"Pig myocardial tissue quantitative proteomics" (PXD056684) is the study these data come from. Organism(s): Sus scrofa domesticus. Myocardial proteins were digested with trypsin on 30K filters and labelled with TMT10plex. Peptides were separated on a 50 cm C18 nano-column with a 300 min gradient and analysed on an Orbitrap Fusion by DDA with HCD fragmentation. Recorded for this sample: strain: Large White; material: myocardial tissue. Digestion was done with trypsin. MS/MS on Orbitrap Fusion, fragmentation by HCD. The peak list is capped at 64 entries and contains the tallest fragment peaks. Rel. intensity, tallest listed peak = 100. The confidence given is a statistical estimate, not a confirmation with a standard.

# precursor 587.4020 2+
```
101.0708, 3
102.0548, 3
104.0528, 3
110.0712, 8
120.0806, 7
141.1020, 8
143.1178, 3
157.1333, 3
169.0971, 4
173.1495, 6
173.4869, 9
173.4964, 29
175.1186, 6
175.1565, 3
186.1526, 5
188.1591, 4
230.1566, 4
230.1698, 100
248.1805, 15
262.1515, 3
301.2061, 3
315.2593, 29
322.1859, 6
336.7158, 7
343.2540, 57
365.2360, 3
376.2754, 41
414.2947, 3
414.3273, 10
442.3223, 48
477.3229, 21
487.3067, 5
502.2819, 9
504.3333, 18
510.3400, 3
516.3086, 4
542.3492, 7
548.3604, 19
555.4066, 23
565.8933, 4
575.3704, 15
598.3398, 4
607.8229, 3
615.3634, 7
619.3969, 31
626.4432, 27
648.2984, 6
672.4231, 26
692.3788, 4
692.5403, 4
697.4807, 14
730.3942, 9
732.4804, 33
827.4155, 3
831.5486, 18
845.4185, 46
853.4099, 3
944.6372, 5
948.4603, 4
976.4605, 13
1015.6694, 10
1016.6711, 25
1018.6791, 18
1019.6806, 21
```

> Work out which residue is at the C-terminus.
Lysine, symbol K.

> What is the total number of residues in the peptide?
Residues: 7.

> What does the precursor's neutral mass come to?
1172.789 Da, found by subtracting 1.00728 from the m/z and multiplying the difference by 2.

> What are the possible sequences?
(+229.16)-LVIAATK(+229.16)
Estimated confidence: high

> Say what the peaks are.
whole tag 230.1698
a1 315.2593
b1 343.2540
y1 376.2754
a2 414.3273
b2 442.3223
y2 477.3229
y3 548.3604
b3 555.4066
y4 619.3969
b4 626.4432
b5 697.4807
y5 732.4804
y6 831.5486

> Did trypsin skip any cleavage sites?
No.